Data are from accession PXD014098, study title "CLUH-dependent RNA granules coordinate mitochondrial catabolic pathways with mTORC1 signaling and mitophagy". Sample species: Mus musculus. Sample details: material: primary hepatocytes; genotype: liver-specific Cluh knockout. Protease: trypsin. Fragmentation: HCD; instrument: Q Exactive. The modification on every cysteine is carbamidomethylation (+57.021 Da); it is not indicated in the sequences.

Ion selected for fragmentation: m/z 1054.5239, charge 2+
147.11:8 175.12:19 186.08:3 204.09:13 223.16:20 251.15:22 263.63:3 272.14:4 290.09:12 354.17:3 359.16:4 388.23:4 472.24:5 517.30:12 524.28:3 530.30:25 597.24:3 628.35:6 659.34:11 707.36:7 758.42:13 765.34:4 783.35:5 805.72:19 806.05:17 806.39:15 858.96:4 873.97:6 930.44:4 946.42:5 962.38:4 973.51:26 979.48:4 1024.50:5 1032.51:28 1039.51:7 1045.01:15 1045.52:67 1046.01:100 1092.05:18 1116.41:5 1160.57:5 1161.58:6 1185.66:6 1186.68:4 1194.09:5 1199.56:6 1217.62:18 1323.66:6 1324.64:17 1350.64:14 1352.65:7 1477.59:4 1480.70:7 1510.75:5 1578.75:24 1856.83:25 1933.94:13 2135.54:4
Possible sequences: {"(+42.01)-TSQIRQNYSTEVEAAVNR": 0.99}
Elemental formula: C87H142N28O33
Monoisotopic mass: 2107.0294 Da
Precursor mass error: +1.8 ppm
Explained intensity: 44%
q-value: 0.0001
Measured neutral mass: 2107.033 Da
Ion assignments:
175.12: y1
388.23: y3
530.30: y5
659.34: y6
758.42: y7
1352.65: y12
1480.70: y13
359.16: b3
472.24: b4
628.35: b5
1350.64: b11
1578.75: b13
1933.94: b17
272.14: y2-NH3
1045.52: precursor-H2O(2+)
1046.01: precursor-NH3(2+)